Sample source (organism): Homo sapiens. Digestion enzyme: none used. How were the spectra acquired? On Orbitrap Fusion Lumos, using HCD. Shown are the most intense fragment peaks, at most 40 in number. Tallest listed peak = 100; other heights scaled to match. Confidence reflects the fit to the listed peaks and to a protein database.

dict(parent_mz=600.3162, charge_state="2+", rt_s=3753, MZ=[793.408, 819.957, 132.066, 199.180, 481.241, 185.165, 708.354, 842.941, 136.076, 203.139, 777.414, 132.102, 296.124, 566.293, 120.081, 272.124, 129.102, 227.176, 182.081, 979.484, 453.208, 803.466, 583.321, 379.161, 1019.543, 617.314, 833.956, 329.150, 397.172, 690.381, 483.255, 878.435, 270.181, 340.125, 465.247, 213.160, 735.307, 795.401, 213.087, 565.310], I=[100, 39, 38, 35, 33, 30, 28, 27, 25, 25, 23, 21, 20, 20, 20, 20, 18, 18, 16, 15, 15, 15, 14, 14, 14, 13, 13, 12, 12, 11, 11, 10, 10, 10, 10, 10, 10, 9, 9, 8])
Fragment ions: y1+ = 132.10, a2+ = 199.18, y2+ = 203.14, b2+ = 227.18, b7-H2O+ = 565.31, b7-NH3+ = 566.29, b7+ = 583.32, y6+ = 617.31, b9+ = 795.40, b10-H2O+ = 878.44, b11-H2O+ = 979.48
Top candidate: IIGNGGAPDTTAL (0.90)
Elemental formula: C51H86N14O19
Calculated mass: 1198.6194 Da
Explained intensity: 24%
Backbone bonds with an ion: 5 of 12
Organism: Homo sapiens
Measured neutral mass: 1198.618 Da
Order not fixed by the main ion series: G3-A7, P8-D9